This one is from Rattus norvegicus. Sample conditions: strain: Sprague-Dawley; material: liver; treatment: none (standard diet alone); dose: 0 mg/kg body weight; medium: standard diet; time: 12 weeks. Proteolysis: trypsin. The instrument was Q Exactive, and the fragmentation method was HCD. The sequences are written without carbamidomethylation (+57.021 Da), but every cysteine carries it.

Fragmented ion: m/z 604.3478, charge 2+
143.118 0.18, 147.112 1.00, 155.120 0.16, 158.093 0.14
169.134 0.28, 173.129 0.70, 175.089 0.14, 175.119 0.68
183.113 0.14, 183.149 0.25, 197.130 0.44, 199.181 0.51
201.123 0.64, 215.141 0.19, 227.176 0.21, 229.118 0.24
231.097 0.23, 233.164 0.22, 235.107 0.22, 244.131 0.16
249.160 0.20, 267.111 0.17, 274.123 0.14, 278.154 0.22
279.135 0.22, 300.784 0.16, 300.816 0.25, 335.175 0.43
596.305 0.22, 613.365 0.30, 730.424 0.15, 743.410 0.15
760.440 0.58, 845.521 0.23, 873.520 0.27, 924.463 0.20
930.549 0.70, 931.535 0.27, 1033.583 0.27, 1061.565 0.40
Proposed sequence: RTELLFLGMK, 0.99
Error: +1.3 ppm
Share of listed intensity explained: 37%
Cleavages seen: 5 of 9
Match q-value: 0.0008
Protein: Pipecolic acid and sarcosine oxidase (Pipox, F7EUG0)
Protein positions: 119-128
Observed mass: 1206.681 Da
Assignments:
- 147.112: y1
- 930.549: b8
- 760.440: b6
- 335.175: y3
- 1061.565: b9
- 613.365: b5
- 1033.583: y9-H2O
- 873.520: b7
- 845.521: a7
- 278.154: y2
- 743.410: b6-NH3